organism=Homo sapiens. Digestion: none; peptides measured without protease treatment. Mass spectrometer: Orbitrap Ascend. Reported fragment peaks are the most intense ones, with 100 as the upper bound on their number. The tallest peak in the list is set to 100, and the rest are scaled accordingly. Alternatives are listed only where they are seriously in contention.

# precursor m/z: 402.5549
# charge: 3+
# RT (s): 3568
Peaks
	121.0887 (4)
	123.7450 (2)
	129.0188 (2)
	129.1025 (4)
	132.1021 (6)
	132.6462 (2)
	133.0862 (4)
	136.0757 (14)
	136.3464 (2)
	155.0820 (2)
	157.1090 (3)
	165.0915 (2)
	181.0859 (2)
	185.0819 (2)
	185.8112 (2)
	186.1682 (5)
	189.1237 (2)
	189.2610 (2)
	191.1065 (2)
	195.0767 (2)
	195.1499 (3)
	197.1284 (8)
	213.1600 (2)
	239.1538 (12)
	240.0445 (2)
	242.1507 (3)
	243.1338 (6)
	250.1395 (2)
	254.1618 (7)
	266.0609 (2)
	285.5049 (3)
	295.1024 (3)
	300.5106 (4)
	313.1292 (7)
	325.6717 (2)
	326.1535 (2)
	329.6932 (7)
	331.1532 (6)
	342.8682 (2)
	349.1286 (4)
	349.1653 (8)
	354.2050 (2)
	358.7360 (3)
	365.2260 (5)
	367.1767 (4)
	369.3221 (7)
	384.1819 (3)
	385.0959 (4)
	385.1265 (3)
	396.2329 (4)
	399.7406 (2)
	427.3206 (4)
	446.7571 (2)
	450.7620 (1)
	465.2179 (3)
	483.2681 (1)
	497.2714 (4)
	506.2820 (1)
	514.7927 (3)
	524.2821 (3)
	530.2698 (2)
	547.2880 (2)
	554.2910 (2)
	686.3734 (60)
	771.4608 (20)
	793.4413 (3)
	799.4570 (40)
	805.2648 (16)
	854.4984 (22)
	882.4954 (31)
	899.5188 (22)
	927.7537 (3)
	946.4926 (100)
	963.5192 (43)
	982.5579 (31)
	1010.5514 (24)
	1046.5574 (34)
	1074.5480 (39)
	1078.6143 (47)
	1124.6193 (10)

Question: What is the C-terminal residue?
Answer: Leucine or isoleucine [L/I].

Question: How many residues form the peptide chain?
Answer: Length: 9 residues.

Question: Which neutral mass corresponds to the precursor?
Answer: 1204.643 Da, calculated as (m/z − 1.00728) × 3.

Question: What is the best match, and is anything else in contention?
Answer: RPFERIM(+15.99)QL - 0.95

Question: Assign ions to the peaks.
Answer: 132.1021 y1 | 242.1507 y2-H2O | 243.1338 y2-NH3 | 254.1618 b2 | 530.2698 b4 | 686.3734 b5 | 771.4608 a6 | 799.4570 b6 | 882.4954 b7-CH4SO | 946.4926 b7 | 1010.5514 b8-CH4SO | 1046.5574 a8 | 1074.5480 b8

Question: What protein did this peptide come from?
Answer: Brefeldin A-inhibited guanine nucleotide-exchange protein 3 (ARFGEF3, Q5TH69), residues 1258 to 1266.

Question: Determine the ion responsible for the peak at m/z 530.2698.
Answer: What appears at m/z 530.2698 is b4, namely the first 4 residues (RPFE), charge 1+.